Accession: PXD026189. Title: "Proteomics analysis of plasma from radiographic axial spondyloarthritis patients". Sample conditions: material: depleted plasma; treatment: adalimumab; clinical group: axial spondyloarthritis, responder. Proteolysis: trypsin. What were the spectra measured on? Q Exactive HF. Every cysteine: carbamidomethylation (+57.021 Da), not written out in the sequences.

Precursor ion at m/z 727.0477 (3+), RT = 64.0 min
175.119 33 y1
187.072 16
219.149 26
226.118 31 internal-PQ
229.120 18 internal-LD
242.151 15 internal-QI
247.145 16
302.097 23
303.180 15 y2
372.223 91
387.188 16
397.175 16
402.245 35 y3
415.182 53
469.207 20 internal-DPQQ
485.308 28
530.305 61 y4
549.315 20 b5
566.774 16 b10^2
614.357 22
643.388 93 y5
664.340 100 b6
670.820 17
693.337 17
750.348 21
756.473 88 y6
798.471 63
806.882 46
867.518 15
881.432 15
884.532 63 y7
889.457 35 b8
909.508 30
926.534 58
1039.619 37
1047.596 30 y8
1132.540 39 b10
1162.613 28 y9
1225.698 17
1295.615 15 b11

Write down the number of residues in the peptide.
18 residues in total.

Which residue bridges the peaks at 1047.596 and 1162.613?
A gap of 115.017 fits aspartate (D), residue mass 115.027.

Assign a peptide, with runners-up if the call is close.
GQIHLDPQQDYQLLQVQR (99%)

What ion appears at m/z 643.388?
The peak at m/z 643.388 belongs to y5, i.e. the last 5 residues (LQVQR), charge 1+.

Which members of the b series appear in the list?
b5, b6, b8, b10 and b11.

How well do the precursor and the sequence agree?
The deviation from the calculated m/z of 727.0467 is +1.4 ppm.

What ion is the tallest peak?
Ion b6 is the peak at m/z 664.340: the first 6 residues (GQIHLD), charge 1+.